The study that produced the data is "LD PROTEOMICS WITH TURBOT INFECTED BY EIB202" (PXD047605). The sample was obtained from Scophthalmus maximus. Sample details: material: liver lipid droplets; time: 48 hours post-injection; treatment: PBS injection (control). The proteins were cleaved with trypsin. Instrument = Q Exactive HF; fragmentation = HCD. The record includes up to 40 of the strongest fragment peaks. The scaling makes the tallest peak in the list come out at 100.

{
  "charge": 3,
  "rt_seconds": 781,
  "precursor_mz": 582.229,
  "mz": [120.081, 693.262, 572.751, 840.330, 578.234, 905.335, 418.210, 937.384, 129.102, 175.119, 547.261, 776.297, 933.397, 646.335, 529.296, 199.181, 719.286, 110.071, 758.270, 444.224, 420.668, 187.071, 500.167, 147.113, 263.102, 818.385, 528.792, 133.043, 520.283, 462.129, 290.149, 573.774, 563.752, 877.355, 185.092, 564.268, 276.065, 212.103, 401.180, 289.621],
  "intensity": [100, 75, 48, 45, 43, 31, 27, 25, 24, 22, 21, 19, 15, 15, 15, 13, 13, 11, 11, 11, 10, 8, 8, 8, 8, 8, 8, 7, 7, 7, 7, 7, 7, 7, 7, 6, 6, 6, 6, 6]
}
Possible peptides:
1. KWEC(+57.02)DGEFDC(+57.02)QDR | 0.99
Formula: C71H101N21O27S2 | Explained intensity: 54% | Observed mass: 1743.665 Da
Peak annotations:
175.119,y1
290.149,y2
578.234,y4
289.621,y4^2+
693.262,y5
840.330,y6
420.668,y6^2+
444.224,b3
719.286,b5
776.297,b6
401.180,y3-NH3
187.071,int GE
263.102,int FD
276.065,int C(+57.02)D
462.129,int EC(+57.02)DG
120.081,imm F
133.043,imm C(cam)